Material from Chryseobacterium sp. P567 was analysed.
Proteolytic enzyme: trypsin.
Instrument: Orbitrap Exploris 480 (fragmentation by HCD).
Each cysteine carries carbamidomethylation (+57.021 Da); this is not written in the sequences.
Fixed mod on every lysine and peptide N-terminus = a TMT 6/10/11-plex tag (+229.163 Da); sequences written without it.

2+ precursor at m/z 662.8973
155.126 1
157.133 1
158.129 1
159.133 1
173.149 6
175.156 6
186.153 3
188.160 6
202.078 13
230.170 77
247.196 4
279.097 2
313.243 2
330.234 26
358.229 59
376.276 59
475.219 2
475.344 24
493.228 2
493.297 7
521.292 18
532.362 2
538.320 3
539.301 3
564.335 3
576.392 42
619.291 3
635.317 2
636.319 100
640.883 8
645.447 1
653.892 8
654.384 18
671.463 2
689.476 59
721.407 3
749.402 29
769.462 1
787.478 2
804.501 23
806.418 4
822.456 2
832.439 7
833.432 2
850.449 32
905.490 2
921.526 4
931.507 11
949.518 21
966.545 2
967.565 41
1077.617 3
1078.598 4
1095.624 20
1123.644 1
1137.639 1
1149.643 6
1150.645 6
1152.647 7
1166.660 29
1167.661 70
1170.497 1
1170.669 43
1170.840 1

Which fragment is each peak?
376.276 [y1 +K] | 475.344 [y2 +V] | 576.392 [y3 +T] | 689.476 [y4 +I] | 804.501 [y5 +D] | 967.565 [y6 +Y] | 358.229 [b1 +Q] | 521.292 [b2 +Y] | 636.319 [b3 +D] | 749.402 [b4 +I] | 850.449 [b5 +T] | 949.518 [b6 +V] | 671.463 [y4-H2O] | 787.478 [y5-NH3] | 619.291 [b3-NH3] | 832.439 [b5-H2O] | 931.507 [b6-H2O] | 330.234 [a1] | 493.297 [a2] | 721.407 [a4] | 822.456 [a5] | 921.526 [a6] | 653.892 [precursor-H2O 2+] | 654.384 [precursor-NH3 2+] | 279.097 [internal YD] | 493.228 [internal YDIT] | 230.170 [tag ion]

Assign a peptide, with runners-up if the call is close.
{"QYDITVK": 0.99}

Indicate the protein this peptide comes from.
DNA polymerase I (polA, A0AAD0Z2S9, Chryseobacterium indologenes), residues 446 to 452.

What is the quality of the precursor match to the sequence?
Against the calculated m/z of 662.8975, the error is -0.3 ppm.

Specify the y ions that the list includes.
y1, y2, y3, y4, y5 and y6.